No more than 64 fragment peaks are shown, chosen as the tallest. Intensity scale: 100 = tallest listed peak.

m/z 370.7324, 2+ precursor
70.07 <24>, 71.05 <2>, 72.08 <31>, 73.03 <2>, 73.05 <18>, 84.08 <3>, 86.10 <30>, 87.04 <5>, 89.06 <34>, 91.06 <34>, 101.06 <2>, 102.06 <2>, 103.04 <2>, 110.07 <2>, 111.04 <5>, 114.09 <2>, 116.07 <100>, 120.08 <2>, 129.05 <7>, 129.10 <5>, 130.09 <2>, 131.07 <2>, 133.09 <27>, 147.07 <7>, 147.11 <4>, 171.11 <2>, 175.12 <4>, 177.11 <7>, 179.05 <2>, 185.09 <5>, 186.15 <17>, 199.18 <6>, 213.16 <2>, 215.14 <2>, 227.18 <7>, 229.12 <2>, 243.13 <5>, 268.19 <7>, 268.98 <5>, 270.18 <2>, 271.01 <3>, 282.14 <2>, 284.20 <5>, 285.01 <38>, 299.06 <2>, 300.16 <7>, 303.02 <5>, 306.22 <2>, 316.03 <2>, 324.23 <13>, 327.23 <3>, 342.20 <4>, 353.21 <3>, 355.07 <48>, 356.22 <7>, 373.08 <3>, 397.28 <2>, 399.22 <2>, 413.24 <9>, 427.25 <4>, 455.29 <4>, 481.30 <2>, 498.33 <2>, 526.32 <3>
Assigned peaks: 116.07 [y1 +P] | 215.14 [y2 +V] | 227.18 [b2 +LL] | 356.22 [b3 +E] | 455.29 [b4 +V] | 526.32 [b5 +A] | 199.18 [a2] | 498.33 [a5] | 270.18 [internal VAV] | 282.14 [internal EVA-H2O] | 300.16 [internal EVA] | 342.20 [internal LEV] | 413.24 [internal LEVA] | 70.07 [immonium P] | 72.08 [immonium V] | 86.10 [immonium L/I] | 102.06 [immonium E]
ID: LLEVAVP (95%)
Chemical formula: C35H61N7O10 | Error: +3.0 ppm | Bonds covered: 5 of 6 | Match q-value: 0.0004 | Precursor neutral mass: 739.450 Da | Residues whose order the peaks leave open: none

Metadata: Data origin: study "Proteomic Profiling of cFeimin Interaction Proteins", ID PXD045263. Organism: Homo sapiens. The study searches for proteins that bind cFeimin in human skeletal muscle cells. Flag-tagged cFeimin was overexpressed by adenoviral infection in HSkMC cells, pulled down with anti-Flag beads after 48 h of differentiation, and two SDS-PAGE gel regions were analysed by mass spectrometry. Sample conditions: strain: HSkMC; material: skeletal muscle cells; genotype: overexpression of Flag-tagged cFeimin; treatment: adenoviral infection; bait Flag-cFeimin; time: 48 h differentiation; extract: anti-Flag (DYKDDDK) agarose pull-down; fraction: gel region 75-150 kDa. Digestion: trypsin. Fragmentation by HCD; spectra measured on Orbitrap Fusion.